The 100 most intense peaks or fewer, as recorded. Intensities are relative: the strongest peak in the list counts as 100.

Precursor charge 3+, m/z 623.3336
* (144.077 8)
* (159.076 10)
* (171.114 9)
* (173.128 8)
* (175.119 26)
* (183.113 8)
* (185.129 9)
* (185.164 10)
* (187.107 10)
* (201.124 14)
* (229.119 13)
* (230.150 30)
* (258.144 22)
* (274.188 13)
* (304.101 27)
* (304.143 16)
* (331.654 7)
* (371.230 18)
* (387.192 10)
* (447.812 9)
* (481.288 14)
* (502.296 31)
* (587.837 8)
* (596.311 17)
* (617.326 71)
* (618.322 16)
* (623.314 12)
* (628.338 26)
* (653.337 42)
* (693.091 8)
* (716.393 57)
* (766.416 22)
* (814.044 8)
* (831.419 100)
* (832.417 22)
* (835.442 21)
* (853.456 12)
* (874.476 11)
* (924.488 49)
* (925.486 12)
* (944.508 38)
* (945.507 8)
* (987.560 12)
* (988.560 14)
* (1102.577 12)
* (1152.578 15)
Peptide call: RPAGVDGLSALDVDEVVR (99%)
Mods: none
Calculated monoisotopic mass: 1866.9799 Da
Bonds covered: 12 of 17
Taxon: Bos taurus
Observed mass: 1866.979 Da
Annotated peaks:
* 159.076 = internal SA
* 171.114 = internal GL
* 173.128 = internal LS-CO
* 175.119 = y1
* 183.113 = internal LS-H2O
* 185.129 = internal AL
* 201.124 = internal LS
* 229.119 = internal LD
* 258.144 = internal GLS
* 274.188 = y2
* 481.288 = b5
* 502.296 = y4
* 596.311 = b6
* 617.326 = y5
* 628.338 = y12-NH3++
* 653.337 = b7
* 716.393 = y6
* 766.416 = b8
* 831.419 = y7
* 832.417 = y7 isotope
* 835.442 = b9-H2O
* 853.456 = b9
* 924.488 = b10
* 925.486 = b10 isotope
* 944.508 = y8
* 945.507 = y8 isotope
* 1102.577 = y10

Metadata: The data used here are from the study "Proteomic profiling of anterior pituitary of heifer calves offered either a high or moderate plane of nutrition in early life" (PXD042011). The sample was sourced from Bos taurus. Sample details: material: anterior pituitary; time: 21 weeks of age. Digest: trypsin. Fragment spectra were generated by HCD and measured on Q Exactive HF.